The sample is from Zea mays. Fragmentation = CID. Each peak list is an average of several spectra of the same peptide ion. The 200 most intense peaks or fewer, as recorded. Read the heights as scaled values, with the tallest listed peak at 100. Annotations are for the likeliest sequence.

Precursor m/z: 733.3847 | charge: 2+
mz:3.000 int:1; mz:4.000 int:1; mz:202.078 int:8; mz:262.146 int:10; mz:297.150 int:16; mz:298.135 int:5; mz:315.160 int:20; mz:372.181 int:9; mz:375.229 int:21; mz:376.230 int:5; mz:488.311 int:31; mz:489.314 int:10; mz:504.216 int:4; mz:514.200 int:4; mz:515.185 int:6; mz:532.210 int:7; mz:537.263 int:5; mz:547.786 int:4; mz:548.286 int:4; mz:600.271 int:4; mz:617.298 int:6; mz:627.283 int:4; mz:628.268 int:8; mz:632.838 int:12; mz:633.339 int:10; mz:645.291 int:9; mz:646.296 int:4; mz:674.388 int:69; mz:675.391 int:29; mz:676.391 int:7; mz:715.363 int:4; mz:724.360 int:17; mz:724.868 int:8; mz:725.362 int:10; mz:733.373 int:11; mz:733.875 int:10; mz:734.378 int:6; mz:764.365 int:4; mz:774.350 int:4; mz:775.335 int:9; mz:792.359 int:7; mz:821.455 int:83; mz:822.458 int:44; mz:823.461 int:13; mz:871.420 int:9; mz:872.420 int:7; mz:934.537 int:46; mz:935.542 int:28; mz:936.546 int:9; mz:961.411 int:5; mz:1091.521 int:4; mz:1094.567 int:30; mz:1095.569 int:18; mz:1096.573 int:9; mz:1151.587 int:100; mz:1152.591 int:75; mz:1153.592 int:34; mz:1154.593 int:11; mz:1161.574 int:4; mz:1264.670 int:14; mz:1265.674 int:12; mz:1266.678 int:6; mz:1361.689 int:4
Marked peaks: 202.08 = b2 | 262.15 = y2 | 297.15 = b3-H2O | 298.14 = b3-NH3 | 315.16 = b3 | 372.18 = b4 | 375.23 = y3 | 376.23 = y3 M+1 | 488.31 = y4 | 489.31 = y4 M+1 | 504.22 = a5 | 514.20 = b5-H2O | 515.19 = b5-NH3 | 532.21 = b5 | 547.79 = y8++ | 548.29 = y8++ M+1 | 617.30 = a6 | 627.28 = b6-H2O | 628.27 = b6-NH3 | 632.84 = y10++ | 633.34 = y10++ M+1 | 645.29 = b6 | 646.30 = b6 M+1 | 674.39 = y5 | 675.39 = y5 M+1 | 676.39 = y5 M+2 | 724.36 = precursor-H2O++ | 724.87 = precursor-H2O++ M+1 | 725.36 = precursor-H2O++ M+2 | 733.37 = precursor++ | 733.88 = precursor++ M+1 | 734.38 = precursor++ M+2 | 764.37 = a7 | 774.35 = b7-H2O | 775.34 = b7-NH3 | 792.36 = b7 | 821.46 = y6 | 822.46 = y6 M+1 | 823.46 = y6 M+2 | 934.54 = y7 | 935.54 = y7 M+1 | 936.55 = y7 M+2 | 961.41 = b8-NH3 | 1091.52 = b9 | 1094.57 = y8 | 1095.57 = y8 M+1 | 1096.57 = y8 M+2 | 1151.59 = y9 | 1152.59 = y9 M+1 | 1153.59 = y9 M+2 | 1154.59 = y9 M+3 | 1264.67 = y10 | 1265.67 = y10 M+1 | 1266.68 = y10 M+2
First choice: NSIGC(+57.02)LFWLLSR - 99%
Elemental formula: C67H104N18O17S | Order not fixed by the main ion series: N1-S2, S11-R12